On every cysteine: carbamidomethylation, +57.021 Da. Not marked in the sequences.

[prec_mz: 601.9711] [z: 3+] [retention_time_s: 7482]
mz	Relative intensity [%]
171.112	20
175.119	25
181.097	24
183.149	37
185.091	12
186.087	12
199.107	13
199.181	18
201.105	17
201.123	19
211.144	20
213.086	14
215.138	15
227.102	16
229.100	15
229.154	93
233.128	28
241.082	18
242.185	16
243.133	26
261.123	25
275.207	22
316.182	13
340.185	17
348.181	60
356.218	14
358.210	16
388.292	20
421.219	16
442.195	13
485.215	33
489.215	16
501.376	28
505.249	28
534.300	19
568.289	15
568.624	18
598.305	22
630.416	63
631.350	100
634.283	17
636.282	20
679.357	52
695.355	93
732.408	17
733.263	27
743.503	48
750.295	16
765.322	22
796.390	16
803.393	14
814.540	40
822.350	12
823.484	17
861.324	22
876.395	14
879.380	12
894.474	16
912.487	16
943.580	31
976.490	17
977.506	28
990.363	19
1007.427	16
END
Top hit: TPDQCMQEAIEILKK - 99%
Formula: C76H130N20O26S2 | Error: +0.5 ppm | Matched intensity: 28% | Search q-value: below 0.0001 | Protein: DNA-directed RNA polymerase subunit alpha (rpoA, O66483) | Protein's organism: Aquifex aeolicus | Residues whose order the peaks leave open: D3-Q4, C5-M6
Peaks accounted for: y2 at 275.207, y3 at 388.292, y4 at 501.376, y5 at 630.416, y6 at 743.503, y7 at 814.540, y8 at 943.580, y13^2 at 803.393, y14^3 at 568.289, b2 at 199.107, b4 at 442.195, b6 at 733.263, b7 at 861.324, b8 at 990.363, b2-H2O at 181.097, a2 at 171.112, int IEI at 356.218, y14^3 M+1 at 568.624
Further peaks fit a co-eluting peptide: MPPYFEGGQTPLYM[Oxidation]R, charge 3, m/z 601.61; its peaks: y1 at 175.119, b2 at 229.100, y3 at 485.215, b4 at 489.215, b5 at 636.282, y5 at 695.355, b6 at 765.322, b7 at 822.350, b9 at 1007.427

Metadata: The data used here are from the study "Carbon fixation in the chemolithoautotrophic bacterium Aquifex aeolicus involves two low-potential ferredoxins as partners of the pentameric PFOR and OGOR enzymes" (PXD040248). The sample is from Aquifex aeolicus. Sample conditions: strain: VF5; material: cells; medium: SME mineral medium with thiosulfate under H2/CO2; time: late exponential phase; extract: total protein extract (5% SDS), S-Trap digestion. The proteins underwent trypsin digestion. Fragmentation by HCD; spectra measured on Q Exactive.